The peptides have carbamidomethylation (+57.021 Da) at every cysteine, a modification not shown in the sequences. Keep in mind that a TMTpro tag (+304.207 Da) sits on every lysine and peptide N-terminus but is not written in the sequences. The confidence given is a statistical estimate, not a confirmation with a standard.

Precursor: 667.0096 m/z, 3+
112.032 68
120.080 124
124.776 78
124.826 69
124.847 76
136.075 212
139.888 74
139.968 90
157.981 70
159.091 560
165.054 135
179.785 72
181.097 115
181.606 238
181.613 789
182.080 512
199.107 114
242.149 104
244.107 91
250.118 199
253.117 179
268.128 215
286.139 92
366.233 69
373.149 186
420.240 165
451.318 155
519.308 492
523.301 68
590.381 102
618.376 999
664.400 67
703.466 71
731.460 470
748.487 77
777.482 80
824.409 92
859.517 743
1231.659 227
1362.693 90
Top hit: DVVLQWGEMPTSVAY [0.99]
Modifications: only the fixed ones
Formula: C85[13C]7H140N18[15N]2O27S
Matched intensity: 68%
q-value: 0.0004
Specificity: one end was not made by the enzyme
Peaks accounted for:
immonium Y: 136.075
immonium W: 159.091
internal PT-H2O: 181.097
y1: 182.080
internal PT: 199.107
internal LQ: 242.149
internal WG: 244.107
y2: 253.117
internal PTS-H2O: 268.128
internal PTS: 286.139
internal WGE: 373.149
b1: 420.240
b2: 519.308
a3: 590.381
b3: 618.376
a4: 703.466
b4: 731.460
b5: 859.517
b8: 1231.659
b9: 1362.693

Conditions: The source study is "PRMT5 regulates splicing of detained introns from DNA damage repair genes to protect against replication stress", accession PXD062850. The sample is from Homo sapiens. Sample details: material: Merkel cell carcinoma cells. Digestion protease: trypsin. The instrument was Orbitrap Eclipse, and the fragmentation method was HCD.